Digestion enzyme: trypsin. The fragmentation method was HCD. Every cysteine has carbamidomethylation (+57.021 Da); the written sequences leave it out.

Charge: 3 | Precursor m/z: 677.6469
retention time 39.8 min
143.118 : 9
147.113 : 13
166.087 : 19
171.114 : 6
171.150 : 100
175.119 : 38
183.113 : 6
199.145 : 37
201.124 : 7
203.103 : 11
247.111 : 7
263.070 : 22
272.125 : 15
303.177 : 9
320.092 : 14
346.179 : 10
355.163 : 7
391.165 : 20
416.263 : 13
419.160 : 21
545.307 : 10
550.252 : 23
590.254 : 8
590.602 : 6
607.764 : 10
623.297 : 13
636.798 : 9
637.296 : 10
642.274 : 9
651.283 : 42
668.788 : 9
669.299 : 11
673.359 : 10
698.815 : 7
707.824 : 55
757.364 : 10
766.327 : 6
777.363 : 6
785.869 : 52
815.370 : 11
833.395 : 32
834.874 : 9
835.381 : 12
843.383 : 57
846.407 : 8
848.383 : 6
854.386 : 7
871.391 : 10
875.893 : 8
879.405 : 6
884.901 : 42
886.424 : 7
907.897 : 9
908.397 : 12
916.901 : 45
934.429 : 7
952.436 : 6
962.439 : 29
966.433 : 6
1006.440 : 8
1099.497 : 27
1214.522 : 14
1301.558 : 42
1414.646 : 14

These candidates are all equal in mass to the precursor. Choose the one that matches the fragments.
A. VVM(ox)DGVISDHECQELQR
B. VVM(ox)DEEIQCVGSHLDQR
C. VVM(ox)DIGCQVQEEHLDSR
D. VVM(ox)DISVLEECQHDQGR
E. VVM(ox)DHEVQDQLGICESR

A, sequence VVM(ox)DGVISDHECQELQR.

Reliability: 0.99
What each peak is: 171.15 [a2], 175.12 [y1], 183.11 [internal IS-H2O], 199.15 [b2], 201.12 [internal IS], 247.11 [internal VM(ox)], 263.07 [internal M(ox)D], 272.13 [internal DGV], 303.18 [y2], 320.09 [internal M(ox)DG], 346.18 [b3], 416.26 [y3], 419.16 [internal VM(ox)DG], 545.31 [y4], 550.25 [y8(2+)], 607.76 [y9(2+)], 642.27 [y10-H2O(2+)], 651.28 [y10(2+)], 673.36 [y5], 698.82 [y11-H2O(2+)], 707.82 [y11(2+)], 757.36 [y12(2+)], 777.36 [y13-NH3(2+)], 785.87 [y13(2+)], 833.40 [y6], 834.87 [y14-NH3(2+)], 835.38 [y14-NH3(2+) isotope], 843.38 [y14(2+)], 884.90 [y15-CH4SO(2+)], 907.90 [y15-H2O(2+)], 908.40 [y15-H2O(2+) isotope], 916.90 [y15(2+)], 962.44 [y7], 966.43 [y16(2+)], 1099.50 [y8], 1214.52 [y9], 1301.56 [y10], 1414.65 [y11]